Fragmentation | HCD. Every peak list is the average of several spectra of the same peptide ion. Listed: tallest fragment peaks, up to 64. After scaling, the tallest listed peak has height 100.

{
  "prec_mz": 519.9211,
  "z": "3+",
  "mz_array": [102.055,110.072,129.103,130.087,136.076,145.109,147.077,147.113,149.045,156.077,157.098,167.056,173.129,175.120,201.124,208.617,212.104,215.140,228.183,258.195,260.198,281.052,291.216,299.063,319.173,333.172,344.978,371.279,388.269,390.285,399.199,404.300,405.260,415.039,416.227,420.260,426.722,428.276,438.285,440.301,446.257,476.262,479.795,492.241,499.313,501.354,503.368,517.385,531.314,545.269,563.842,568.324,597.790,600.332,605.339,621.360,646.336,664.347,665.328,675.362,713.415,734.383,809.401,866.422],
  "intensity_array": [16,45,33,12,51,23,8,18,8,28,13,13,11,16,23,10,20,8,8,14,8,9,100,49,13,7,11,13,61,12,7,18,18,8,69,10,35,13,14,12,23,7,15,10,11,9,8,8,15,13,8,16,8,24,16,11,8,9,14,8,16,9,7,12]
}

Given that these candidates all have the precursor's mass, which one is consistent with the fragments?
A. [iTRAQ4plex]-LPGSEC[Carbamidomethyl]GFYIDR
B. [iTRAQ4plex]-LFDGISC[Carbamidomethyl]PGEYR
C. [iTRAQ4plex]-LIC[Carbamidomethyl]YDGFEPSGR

[iTRAQ4plex]-LIC[Carbamidomethyl]YDGFEPSGR, choice C. Counting the matched b and y ions gives 3 for A, 3 for B and 10 for C.

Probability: 99%
Peak identities: 416.227 [y4] | 136.076 [imm. Y] | 145.109 [intact tag] | 102.055 [imm. E] | 175.120 [y1] | 531.314 [b3] | 258.195 [b1] | 371.279 [b2] | 545.269 [y5] | 319.173 [y3] | 866.422 [b6] | 208.617 [y4²⁺] | 399.199 [y4-NH3] | 809.401 [b5]